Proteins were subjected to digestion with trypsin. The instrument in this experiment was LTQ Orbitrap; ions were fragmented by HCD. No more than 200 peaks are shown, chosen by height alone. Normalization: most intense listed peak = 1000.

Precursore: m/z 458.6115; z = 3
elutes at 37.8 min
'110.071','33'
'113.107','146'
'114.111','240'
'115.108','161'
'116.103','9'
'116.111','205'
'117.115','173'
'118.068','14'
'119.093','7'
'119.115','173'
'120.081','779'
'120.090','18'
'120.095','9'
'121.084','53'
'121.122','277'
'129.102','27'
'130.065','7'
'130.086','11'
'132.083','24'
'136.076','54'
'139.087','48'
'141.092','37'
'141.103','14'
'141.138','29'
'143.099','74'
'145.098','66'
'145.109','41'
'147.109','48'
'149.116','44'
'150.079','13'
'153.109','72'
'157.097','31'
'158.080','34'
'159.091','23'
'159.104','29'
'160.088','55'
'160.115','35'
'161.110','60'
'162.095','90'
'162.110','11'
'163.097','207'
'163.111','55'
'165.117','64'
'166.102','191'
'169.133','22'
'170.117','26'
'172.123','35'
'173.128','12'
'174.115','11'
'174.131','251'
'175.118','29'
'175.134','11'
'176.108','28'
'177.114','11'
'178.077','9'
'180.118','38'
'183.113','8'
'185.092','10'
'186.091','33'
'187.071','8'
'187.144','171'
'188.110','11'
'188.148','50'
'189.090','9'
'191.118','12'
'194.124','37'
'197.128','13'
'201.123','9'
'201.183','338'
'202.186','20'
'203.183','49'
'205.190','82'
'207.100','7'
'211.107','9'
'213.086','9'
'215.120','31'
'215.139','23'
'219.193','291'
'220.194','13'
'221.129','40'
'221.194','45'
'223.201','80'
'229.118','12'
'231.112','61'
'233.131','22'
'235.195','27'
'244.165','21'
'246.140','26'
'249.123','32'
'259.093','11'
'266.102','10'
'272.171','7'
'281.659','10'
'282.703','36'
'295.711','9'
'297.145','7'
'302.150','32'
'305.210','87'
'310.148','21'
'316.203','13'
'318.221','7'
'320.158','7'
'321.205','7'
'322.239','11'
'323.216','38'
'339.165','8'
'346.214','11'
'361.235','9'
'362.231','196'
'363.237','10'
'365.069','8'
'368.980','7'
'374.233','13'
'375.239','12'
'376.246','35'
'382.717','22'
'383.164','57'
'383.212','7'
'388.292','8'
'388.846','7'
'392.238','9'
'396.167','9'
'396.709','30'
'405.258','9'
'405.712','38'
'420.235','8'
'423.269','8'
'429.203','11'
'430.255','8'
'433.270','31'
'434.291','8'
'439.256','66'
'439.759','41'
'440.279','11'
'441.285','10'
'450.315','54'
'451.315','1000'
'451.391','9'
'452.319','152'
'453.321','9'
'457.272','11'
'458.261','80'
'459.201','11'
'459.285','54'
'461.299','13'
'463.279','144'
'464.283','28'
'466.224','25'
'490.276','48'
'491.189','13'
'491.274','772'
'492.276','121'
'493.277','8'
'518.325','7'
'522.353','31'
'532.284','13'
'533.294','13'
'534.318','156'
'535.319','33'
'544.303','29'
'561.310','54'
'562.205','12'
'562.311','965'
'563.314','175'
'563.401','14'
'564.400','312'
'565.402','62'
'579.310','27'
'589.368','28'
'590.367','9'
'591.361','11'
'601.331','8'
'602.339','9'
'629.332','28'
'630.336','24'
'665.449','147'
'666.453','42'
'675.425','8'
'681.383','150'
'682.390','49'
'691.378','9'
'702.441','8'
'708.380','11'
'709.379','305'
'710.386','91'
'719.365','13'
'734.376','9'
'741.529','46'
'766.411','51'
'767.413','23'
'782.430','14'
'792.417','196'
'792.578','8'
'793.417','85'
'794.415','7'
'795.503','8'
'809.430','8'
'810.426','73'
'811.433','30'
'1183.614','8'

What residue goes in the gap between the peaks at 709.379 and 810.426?
The gap equals 101.047 and corresponds to threonine (T), which has a residue mass of 101.048.

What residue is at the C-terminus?
Lysine (K)

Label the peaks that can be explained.
y1 +K(+304.21) = 451.315; y2 +L = 564.400; y2++ = 282.703; y3 +T = 665.449; b1 +(+304.21)-G = 362.231; b2 +E = 491.274; b3 +A = 562.311; b4 +F = 709.379; b5 +T = 810.426; y1-NH3 = 434.291; y5-H2O++ = 433.270; b3-H2O = 544.303; b5-H2O = 792.417; a2 = 463.279; a3 = 534.318; a4 = 681.383; a5 = 782.430; internal-TL-CO = 187.144; internal-TL-H2O = 197.128; internal-TL = 215.139; internal-FT-CO = 221.129; internal-FT-H2O = 231.112; internal-FT = 249.123; internal-AFT-H2O = 302.150; internal-AFT = 320.158; cleaved tag = 305.210; tag reporter = 113.107; tag reporter = 114.111; tag reporter = 115.108; tag reporter = 116.103; tag reporter = 116.111; tag reporter = 117.115; tag reporter = 119.115; tag reporter = 121.122; internal-TL-CO isotope = 188.148; b1 isotope = 363.237; y1 isotope = 452.319; y1 2nd isotope = 453.321; a2 isotope = 464.283; b2 isotope = 492.276; b2 2nd isotope = 493.277; a3 isotope = 535.319; b3 isotope = 563.314; y2 isotope = 565.402; y3 isotope = 666.453; a4 isotope = 682.390; b4 isotope = 710.386; b5-H2O isotope = 793.417; b5-H2O 2nd isotope = 794.415; b5 isotope = 811.433

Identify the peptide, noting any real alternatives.
(+304.21)-GEAFTLK(+304.21), 99%

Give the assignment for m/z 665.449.
You are looking at y3 at m/z 665.449, which corresponds to the last 3 residues (TLK), charge 1+.

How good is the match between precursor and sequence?
A theoretical m/z of 458.6131 puts the error at -3.6 ppm.